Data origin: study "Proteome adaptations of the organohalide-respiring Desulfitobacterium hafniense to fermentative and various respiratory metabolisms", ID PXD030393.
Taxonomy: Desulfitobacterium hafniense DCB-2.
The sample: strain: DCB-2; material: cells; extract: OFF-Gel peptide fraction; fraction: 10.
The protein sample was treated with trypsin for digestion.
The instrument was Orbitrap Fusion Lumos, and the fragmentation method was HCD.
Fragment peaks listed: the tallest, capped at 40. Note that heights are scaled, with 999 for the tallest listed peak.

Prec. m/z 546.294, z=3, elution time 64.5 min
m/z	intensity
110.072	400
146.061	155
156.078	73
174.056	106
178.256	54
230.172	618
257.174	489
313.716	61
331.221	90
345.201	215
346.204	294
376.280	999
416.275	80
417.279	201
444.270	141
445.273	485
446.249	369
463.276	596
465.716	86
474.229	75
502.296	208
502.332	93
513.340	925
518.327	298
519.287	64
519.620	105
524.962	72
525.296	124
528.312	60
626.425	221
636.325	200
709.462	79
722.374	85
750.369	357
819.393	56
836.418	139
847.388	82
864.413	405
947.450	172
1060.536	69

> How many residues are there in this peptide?
9 amino acid residues.

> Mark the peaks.
376.280,y(1)
513.340,y(2)
257.174,y(2) 2+
626.425,y(3)
313.716,y(3) 2+
331.221,b(1)
446.249,b(2)
636.325,b(3)
750.369,b(4)
864.413,b(5)
709.462,y(4)-CH4SO
847.388,b(5)-NH3
947.450,b(6)-CH4SO
1060.536,b(7)-CH4SO
722.374,a(4)
836.418,a(5)
524.962,precursor-CH4SO 3+
110.072,immonium H
230.172,intact tag
525.296,precursor-CH4SO 3+ iso1

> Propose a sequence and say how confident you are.
(tmt)-TDW(kyn)NNM(ox)LHK(tmt)
How sure: highly likely, 90%

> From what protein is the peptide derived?
Peptidase C14, ICE, catalytic subunit p20, active site (Dhaf_4147, B8FTR3), residues 2 to 10.

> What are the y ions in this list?
y1, y2 and y3.

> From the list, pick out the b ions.
b1, b2, b3, b4 and b5.